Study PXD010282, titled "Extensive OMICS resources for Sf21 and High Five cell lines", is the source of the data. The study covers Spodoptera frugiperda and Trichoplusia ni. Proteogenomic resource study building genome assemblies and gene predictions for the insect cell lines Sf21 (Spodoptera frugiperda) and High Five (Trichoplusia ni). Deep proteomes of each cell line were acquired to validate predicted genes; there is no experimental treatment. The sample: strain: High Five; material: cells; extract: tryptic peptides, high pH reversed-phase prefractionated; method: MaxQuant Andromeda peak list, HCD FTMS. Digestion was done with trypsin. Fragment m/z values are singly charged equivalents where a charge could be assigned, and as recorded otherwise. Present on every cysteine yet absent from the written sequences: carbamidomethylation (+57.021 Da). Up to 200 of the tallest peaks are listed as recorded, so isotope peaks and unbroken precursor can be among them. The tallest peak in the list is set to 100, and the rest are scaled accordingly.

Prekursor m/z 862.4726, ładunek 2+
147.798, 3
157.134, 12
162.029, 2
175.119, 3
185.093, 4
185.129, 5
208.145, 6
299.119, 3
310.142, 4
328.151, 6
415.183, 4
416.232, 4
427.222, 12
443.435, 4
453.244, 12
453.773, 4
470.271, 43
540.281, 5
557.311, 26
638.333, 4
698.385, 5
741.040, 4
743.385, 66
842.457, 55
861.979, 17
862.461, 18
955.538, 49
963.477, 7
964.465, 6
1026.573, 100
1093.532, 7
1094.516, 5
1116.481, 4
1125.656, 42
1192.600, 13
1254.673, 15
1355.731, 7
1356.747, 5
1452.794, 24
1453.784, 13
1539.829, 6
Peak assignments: {"175.12": "y1 +R", "470.27": "y4 +PPT", "557.31": "y5 +S", "743.39": "y6 +W", "842.46": "y7 +V", "955.54": "y8 +L", "1026.57": "y9 +A", "1125.66": "y10 +V", "1355.73": "y12 +TE", "1452.79": "y13 +P", "1539.83": "y14 +S", "185.13": "b2 +AL", "698.39": "b7", "1254.67": "b12", "453.24": "y4-NH3", "540.28": "y5-NH3", "157.13": "a2", "185.09": "internal SP", "310.14": "internal PTE-H2O", "328.15": "internal PTE", "415.18": "internal SPTE", "427.22": "internal PTEV"}
Top candidate: ALSPTEVALVWSPPTR
Chance of being right: 0.99
Formula: C79H126N20O23 | Precursor mass error: +0.1 ppm | Matched intensity: 80% | Cleavages seen: 11 of 15 | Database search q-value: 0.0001 | Protein's organism: Trichoplusia ni | Neutral mass: 1722.931 Da | Order not fixed by the main ion series: A1-L2, T5-E6, P13-T15